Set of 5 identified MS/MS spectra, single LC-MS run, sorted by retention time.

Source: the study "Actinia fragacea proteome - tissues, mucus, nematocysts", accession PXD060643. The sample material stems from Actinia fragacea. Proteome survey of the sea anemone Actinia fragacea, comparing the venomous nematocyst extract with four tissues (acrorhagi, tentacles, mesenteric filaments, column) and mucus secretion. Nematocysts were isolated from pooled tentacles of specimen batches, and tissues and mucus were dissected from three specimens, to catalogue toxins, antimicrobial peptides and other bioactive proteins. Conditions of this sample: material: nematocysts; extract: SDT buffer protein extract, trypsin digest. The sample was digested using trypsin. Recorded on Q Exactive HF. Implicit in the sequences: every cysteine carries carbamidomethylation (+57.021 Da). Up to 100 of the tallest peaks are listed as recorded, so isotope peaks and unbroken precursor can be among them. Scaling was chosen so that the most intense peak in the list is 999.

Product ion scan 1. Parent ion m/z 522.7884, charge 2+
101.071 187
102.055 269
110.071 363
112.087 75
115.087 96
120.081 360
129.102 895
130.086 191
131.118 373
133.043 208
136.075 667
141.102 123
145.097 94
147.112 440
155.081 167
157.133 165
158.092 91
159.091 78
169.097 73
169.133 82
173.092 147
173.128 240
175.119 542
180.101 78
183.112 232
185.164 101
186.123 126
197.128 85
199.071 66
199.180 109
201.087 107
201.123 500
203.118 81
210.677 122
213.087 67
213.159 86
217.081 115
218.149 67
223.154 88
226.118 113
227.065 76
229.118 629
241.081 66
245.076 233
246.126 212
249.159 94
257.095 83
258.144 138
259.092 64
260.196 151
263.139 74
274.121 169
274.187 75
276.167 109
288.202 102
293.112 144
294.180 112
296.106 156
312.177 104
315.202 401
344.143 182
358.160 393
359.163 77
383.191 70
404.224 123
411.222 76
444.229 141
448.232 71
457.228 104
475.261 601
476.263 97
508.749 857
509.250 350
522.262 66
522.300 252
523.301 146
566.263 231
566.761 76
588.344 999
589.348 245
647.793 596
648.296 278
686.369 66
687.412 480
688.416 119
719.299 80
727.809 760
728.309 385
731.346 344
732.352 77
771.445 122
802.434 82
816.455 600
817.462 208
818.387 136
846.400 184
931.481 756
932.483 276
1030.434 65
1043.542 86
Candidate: IDEVLAQTR (very high, 99%)
PTMs: none; Chemical formula: C44H77N13O16; Precursor mass error: +1.1 ppm; Share of listed intensity explained: 35%; Backbone bonds with an ion: 8 of 8; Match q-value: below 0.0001
Fragment assignments: 175.119 -> y1 +R, 276.167 -> y2 +T, 404.224 -> y3 +Q, 475.261 -> y4 +A, 588.344 -> y5 +L, 687.412 -> y6 +V, 816.455 -> y7 +E, 931.481 -> y8 +D, 229.118 -> b2 +ID, 358.160 -> b3 +E, 457.228 -> b4 +V, 158.092 -> y1-NH3, 201.123 -> a2, 344.143 -> DEV internal, 101.071 -> Imm-Q, 102.055 -> Imm-E, 112.087 -> Imm-R-NH3, 359.163 -> b3 M+1, 476.263 -> y4 M+1, 589.348 -> y5 M+1, 688.416 -> y6 M+1, 817.462 -> y7 M+1, 932.483 -> y8 M+1

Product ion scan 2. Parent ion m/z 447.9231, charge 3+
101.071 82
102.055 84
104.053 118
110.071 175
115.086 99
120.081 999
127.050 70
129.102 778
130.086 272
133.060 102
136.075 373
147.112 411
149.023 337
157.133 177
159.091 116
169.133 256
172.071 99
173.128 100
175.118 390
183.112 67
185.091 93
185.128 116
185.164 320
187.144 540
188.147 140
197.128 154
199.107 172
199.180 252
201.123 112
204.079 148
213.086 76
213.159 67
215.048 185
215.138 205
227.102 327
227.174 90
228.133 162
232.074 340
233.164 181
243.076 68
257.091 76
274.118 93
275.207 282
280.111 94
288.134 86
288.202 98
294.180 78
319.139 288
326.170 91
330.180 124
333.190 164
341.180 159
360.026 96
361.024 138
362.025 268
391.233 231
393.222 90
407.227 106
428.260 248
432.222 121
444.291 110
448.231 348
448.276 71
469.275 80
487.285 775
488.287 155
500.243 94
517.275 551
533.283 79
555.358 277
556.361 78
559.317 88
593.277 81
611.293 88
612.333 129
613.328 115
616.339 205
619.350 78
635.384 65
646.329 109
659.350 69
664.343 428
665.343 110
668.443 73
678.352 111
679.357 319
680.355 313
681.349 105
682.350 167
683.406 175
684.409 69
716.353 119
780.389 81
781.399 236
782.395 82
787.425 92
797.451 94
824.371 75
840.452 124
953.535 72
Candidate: NGFIINPVPDKK (very high, 99%)
PTMs: none; Chemical formula: C62H100N16O17; Precursor mass error: +1.7 ppm; Share of listed intensity explained: 27%; Backbone bonds with an ion: 8 of 11; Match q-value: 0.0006
Fragment assignments: 147.112 -> y1 +K, 275.207 -> y2 +K, 487.285 -> y4 +PD, 683.406 -> y6 +PV, 797.451 -> y7 +N, 172.071 -> b2 +NG, 319.139 -> b3 +F, 432.222 -> b4 +I, 659.350 -> b6 +IN, 129.102 -> y1-H2O, 130.086 -> y1-NH3, 469.275 -> y4-H2O, 294.180 -> PVP internal, 341.180 -> PDK internal, 488.287 -> FIIN internal, 120.081 -> Imm-F, 684.409 -> y6 M+1

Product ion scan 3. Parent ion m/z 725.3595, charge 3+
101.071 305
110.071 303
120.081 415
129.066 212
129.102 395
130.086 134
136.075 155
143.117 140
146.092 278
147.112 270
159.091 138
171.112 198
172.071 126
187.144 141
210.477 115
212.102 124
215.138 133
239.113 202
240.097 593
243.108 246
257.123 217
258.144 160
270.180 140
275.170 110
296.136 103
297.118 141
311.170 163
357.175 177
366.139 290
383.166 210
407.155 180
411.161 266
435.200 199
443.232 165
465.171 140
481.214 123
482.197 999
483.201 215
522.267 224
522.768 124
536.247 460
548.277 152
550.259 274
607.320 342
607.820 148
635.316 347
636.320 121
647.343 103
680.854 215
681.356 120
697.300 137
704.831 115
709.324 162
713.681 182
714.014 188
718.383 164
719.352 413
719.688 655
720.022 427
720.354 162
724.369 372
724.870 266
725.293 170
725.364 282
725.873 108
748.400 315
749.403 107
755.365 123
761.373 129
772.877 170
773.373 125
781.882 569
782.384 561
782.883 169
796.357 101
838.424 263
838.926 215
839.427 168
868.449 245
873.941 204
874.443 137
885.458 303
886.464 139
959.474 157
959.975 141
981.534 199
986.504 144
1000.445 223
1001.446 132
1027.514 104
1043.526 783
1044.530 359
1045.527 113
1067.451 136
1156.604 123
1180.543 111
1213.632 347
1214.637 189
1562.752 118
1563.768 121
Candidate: QQGNAIDSFGIGTHLVTCQK (very high, 99%)
PTMs: only the fixed ones; Chemical formula: C92H148N28O31S; Precursor mass error: -0.9 ppm; Share of listed intensity explained: 75%; Backbone bonds with an ion: 16 of 19; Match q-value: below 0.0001
Fragment assignments: 147.112 -> y1 +K, 275.170 -> y2 +Q, 435.200 -> y3 +C, 536.247 -> y4 +T, 635.316 -> y5 +V, 748.400 -> y6 +L, 885.458 -> y7 +H, 443.232 -> y7²⁺, 986.504 -> y8 +T, 1043.526 -> y9 +G, 522.267 -> y9²⁺, 1156.604 -> y10 +I, 1213.632 -> y11 +G, 607.320 -> y11²⁺, 680.854 -> y12²⁺ +F, 1562.752 -> y14 +DS, 781.882 -> y14²⁺, 838.424 -> y15²⁺ +I, 873.941 -> y16²⁺ +A, 959.474 -> y18²⁺ +GN, 257.123 -> b2 +QQ, 129.102 -> y1-H2O, 130.086 -> y1-NH3, 258.144 -> y2-NH3, 772.877 -> y14-H2O²⁺, 239.113 -> b2-H2O, 240.097 -> b2-NH3, 296.136 -> b3-H2O, 297.118 -> b3-NH3, 411.161 -> b4-NH3, 481.214 -> b5-H2O, 482.197 -> b5-NH3, 709.324 -> b7-H2O, 796.357 -> b8-H2O, 1000.445 -> b10-H2O, 704.831 -> b14-H2O²⁺, 761.373 -> b15-H2O²⁺, 101.071 -> a1, 719.352 -> parent-H2O³⁺, 719.688 -> parent-NH3³⁺, 143.117 -> GI-CO internal, 171.112 -> GI internal, 172.071 -> GN internal, 243.108 -> GNA internal, 407.155 -> DSFG internal, 110.071 -> Imm-H, 120.081 -> Imm-F, 483.201 -> b5-NH3 M+1, 522.768 -> y9²⁺ M+1, 607.820 -> y11²⁺ M+1, 636.320 -> y5 M+1, 681.356 -> y12²⁺ M+1, 720.022 -> parent-NH3³⁺ M+1, 720.354 -> parent-NH3³⁺ M+2, 749.403 -> y6 M+1, 773.373 -> y14-H2O²⁺ M+1, 782.384 -> y14²⁺ M+1, 782.883 -> y14²⁺ M+2, 838.926 -> y15²⁺ M+1, 839.427 -> y15²⁺ M+2, 874.443 -> y16²⁺ M+1, 886.464 -> y7 M+1, 959.975 -> y18²⁺ M+1, 1001.446 -> b10-H2O M+1, 1044.530 -> y9 M+1, 1045.527 -> y9 M+2, 1214.637 -> y11 M+1, 1563.768 -> y14 M+1

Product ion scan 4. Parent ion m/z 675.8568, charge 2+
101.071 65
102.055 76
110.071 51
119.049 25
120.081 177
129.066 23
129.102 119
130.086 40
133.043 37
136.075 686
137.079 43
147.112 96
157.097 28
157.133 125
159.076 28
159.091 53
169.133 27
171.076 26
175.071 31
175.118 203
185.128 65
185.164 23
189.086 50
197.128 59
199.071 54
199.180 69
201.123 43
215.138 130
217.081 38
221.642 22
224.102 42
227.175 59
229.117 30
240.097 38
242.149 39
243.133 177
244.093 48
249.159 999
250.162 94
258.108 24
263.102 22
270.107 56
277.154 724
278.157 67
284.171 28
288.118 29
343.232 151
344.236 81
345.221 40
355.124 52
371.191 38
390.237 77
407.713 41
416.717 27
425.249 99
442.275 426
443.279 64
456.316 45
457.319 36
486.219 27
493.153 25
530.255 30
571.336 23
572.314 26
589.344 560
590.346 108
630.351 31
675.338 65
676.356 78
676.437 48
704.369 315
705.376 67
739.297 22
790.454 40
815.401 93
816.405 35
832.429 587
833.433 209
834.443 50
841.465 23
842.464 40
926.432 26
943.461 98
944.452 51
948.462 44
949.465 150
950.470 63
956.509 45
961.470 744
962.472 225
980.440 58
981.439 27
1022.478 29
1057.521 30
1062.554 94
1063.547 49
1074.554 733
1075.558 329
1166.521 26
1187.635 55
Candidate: YLLEQDFPGIR (very high, 99%)
PTMs: none; Chemical formula: C63H95N15O18; Precursor mass error: +0.8 ppm; Share of listed intensity explained: 77%; Backbone bonds with an ion: 9 of 10; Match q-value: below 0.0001
Fragment assignments: 175.118 -> y1 +R, 345.221 -> y3 +GI, 442.275 -> y4 +P, 589.344 -> y5 +F, 704.369 -> y6 +D, 832.429 -> y7 +Q, 416.717 -> y7²⁺, 961.470 -> y8 +E, 1074.554 -> y9 +L, 1187.635 -> y10 +L, 277.154 -> b2 +YL, 390.237 -> b3 +L, 425.249 -> y4-NH3, 572.314 -> y5-NH3, 815.401 -> y7-NH3, 407.713 -> y7-H2O²⁺, 943.461 -> y8-H2O, 944.452 -> y8-NH3, 1057.521 -> y9-NH3, 249.159 -> a2, 199.180 -> LL-CO internal, 215.138 -> LE-CO internal, 227.175 -> LL internal, 240.097 -> EQ-H2O internal, 243.133 -> LE internal, 244.093 -> QD internal, 258.108 -> EQ internal, 263.102 -> DF internal, 371.191 -> LEQ internal, 486.219 -> LEQD internal, 101.071 -> Imm-Q, 102.055 -> Imm-E, 120.081 -> Imm-F, 136.075 -> Imm-Y, 137.079 -> Imm-Y M+1, 250.162 -> a2 M+1, 278.157 -> b2 M+1, 443.279 -> y4 M+1, 590.346 -> y5 M+1, 705.376 -> y6 M+1, 816.405 -> y7-NH3 M+1, 833.433 -> y7 M+1, 834.443 -> y7 M+2, 962.472 -> y8 M+1, 1075.558 -> y9 M+1

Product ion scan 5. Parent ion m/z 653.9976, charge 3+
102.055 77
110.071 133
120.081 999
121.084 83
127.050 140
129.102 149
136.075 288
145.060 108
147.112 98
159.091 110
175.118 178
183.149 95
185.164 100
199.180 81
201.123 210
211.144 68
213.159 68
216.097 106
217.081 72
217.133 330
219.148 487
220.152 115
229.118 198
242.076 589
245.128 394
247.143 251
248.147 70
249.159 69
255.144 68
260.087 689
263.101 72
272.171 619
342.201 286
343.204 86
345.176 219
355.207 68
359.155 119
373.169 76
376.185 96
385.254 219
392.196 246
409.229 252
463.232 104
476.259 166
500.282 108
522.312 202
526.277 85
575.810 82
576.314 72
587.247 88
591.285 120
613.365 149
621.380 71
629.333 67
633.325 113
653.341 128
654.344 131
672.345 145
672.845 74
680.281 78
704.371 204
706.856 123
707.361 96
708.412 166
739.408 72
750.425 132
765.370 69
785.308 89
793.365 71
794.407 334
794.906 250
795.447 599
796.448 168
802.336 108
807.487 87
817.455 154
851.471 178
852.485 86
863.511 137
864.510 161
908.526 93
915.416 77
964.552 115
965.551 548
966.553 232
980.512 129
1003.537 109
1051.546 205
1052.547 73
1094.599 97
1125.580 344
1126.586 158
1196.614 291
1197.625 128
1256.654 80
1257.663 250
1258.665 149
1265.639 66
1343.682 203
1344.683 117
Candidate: GSDLPFFACGISSVIHPR (very high, 99%)
PTMs: only the fixed ones; Chemical formula: C88H134N24O25S; Precursor mass error: +1.9 ppm; Share of listed intensity explained: 58%; Backbone bonds with an ion: 15 of 17; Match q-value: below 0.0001
Fragment assignments: 175.118 -> y1 +R, 272.171 -> y2 +P, 409.229 -> y3 +H, 522.312 -> y4 +I, 621.380 -> y5 +V, 708.412 -> y6 +S, 795.447 -> y7 +S, 908.526 -> y8 +I, 965.551 -> y9 +G, 1125.580 -> y10 +C, 1196.614 -> y11 +A, 1343.682 -> y12 +F, 672.345 -> y12²⁺, 794.407 -> y14²⁺ +PF, 145.060 -> b2 +GS, 260.087 -> b3 +D, 373.169 -> b4 +L, 255.144 -> y2-NH3, 127.050 -> b2-H2O, 242.076 -> b3-H2O, 345.176 -> a4, 183.149 -> LP-CO internal, 185.164 -> VI-CO internal, 201.123 -> IS internal, 211.144 -> LP internal, 213.159 -> VI internal, 217.133 -> PF-CO internal, 229.118 -> DL internal, 245.128 -> PF internal, 392.196 -> PFF internal, 463.232 -> PFFA internal, 680.281 -> PFFACG internal, 110.071 -> Imm-H, 120.081 -> Imm-F, 121.084 -> Imm-F M+1, 672.845 -> y12²⁺ M+1, 794.906 -> y14²⁺ M+1, 796.448 -> y7 M+1, 966.553 -> y9 M+1, 1126.586 -> y10 M+1, 1197.625 -> y11 M+1, 1344.683 -> y12 M+1